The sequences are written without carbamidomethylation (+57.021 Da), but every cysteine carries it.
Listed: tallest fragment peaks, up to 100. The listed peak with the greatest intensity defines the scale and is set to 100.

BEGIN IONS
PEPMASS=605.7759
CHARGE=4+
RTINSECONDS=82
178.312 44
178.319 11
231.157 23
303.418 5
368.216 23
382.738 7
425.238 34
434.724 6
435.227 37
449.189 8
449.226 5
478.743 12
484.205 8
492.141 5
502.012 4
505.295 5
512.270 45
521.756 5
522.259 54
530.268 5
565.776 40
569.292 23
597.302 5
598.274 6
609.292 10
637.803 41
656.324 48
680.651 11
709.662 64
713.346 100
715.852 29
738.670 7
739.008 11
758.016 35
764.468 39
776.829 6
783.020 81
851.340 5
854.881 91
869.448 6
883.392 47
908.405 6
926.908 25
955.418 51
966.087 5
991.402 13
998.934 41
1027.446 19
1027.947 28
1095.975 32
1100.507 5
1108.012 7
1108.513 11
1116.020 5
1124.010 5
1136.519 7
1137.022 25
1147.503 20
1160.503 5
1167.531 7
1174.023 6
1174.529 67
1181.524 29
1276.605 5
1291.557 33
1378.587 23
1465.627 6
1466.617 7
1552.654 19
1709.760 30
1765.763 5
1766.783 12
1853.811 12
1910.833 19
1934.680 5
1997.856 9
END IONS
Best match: GRHGSGSGRSSSSGRHGSGSGQSSGF, probability 99%
Theoretical neutral mass: 2419.0722 Da
Protein's organism: Homo sapiens
Stretches of unproven order: H16-S24
Peak assignments: 231.157 -> c2; 368.216 -> c3; 425.238 -> c4; 435.227 -> c9^2; 478.743 -> c10^2; 512.270 -> c5; 522.259 -> c11^2; 565.776 -> c12^2; 569.292 -> c6; 609.292 -> c13^2; 637.803 -> c14^2; 656.324 -> c7; 713.346 -> c8; 715.852 -> c15^2; 739.008 -> c24^3; 758.016 -> c25^3; 776.829 -> z17^2; 783.020 -> z25^3; 854.881 -> z18^2; 869.448 -> c9; 883.392 -> z19^2; 926.908 -> z20^2; 955.418 -> z21^2; 991.402 -> z11; 998.934 -> z22^2; 1027.446 -> z23^2; 1027.947 -> z23^2 13C; 1095.975 -> z24^2; 1108.012 -> c24^2; 1108.513 -> c24^2 13C; 1136.519 -> c25^2; 1147.503 -> z12; 1174.023 -> z25^2; 1291.557 -> z14; 1378.587 -> z15; 1465.627 -> z16; 1552.654 -> z17; 1709.760 -> z18+H; 1765.763 -> z19; 1766.783 -> z19+H; 1853.811 -> z20+H; 1910.833 -> z21+H

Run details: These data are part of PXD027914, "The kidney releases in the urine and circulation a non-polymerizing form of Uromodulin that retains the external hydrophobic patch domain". Sample from Homo sapiens. The sample: method: Orbitrap Fusion Lumos, chymotrypsin digest, EThcD. Cleaved with chymotrypsin. Peptide fragmentation: EThcD.